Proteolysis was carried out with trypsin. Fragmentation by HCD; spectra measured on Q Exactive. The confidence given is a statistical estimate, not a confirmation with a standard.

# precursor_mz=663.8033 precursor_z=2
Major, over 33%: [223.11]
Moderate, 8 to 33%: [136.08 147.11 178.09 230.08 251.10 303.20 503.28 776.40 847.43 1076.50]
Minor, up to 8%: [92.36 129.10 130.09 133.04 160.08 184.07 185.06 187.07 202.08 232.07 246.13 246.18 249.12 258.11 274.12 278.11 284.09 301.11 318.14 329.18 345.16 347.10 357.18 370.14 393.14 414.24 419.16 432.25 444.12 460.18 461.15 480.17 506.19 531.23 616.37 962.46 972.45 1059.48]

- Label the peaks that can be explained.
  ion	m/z
y1 +K	147.11
y2 +V	246.18
y3 +G	303.20
y4 +E	432.25
y5 +A	503.28
y6 +L	616.37
y7 +C(cam)	776.40
y8 +A	847.43
y9 +D	962.46
y10 +N	1076.50
b2 +SY	251.10
b4 +ND	480.17
y1-H2O	129.10
y1-NH3	130.09
y4-H2O	414.24
y10-NH3	1059.48
a2	223.11
internal DA	187.07
internal ND-CO	202.08
internal ND	230.08
internal AC(cam)	232.07
internal C(cam)L-CO	246.13
internal AEG	258.11
internal C(cam)L	274.12
internal YN	278.11
internal NDA	301.11
internal AC(cam)L	345.16
internal DAC(cam)	347.10
internal AEGV	357.18
internal YND	393.14
internal DAC(cam)L	460.18
internal NDAC(cam)	461.15
imm. C(cam)	133.04
imm. Y	136.08

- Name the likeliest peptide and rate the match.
  SYNDAC(cam)LAEGVK
Posterior probability: 99%